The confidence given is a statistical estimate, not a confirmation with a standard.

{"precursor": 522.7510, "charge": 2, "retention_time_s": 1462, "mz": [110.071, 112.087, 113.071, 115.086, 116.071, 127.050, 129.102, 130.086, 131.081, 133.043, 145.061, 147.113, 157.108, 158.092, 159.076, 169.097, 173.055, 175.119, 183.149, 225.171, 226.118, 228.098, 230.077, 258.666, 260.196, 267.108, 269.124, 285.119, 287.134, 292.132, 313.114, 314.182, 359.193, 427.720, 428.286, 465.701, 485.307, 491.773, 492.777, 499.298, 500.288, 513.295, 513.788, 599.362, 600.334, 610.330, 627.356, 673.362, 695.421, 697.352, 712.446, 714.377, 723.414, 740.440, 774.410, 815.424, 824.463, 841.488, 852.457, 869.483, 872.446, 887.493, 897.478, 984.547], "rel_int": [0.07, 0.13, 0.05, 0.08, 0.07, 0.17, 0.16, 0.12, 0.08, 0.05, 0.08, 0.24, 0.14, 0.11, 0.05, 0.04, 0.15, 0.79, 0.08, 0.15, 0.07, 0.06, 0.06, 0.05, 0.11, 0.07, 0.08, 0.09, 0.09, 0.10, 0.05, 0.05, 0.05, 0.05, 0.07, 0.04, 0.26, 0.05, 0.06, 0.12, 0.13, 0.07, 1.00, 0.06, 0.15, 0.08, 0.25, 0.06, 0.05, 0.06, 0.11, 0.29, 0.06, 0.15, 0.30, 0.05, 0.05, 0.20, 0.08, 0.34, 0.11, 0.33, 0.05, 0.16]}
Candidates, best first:
#1 GDGTNDGPALK (secure, 99%)
Calculated monoisotopic mass: 1043.4884 Da
Intensity explained: 24%
Bonds covered: 8 of 10
Measured neutral mass: 1043.487 Da
What each peak is: y1+ (147.113), y2+ (260.196), y4+ (428.286), y5+ (485.307), y6+ (600.334), y7+ (714.377), y8+ (815.424), y9+ (872.446), b2+ (173.055), b3+ (230.077), y1-H2O+ (129.102), y1-NH3+ (130.086), y7-NH3+ (697.352), y9-H2O++ (427.720), b4-H2O+ (313.114), a2+ (145.061), internal-GPA (226.118)

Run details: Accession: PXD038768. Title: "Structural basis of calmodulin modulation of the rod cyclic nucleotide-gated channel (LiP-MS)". The analysed material came from Bos taurus. Recorded for this sample: material: rod outer segment membranes. Proteins were cut into peptides with trypsin. Data were collected with HCD fragmentation on Orbitrap Exploris 480.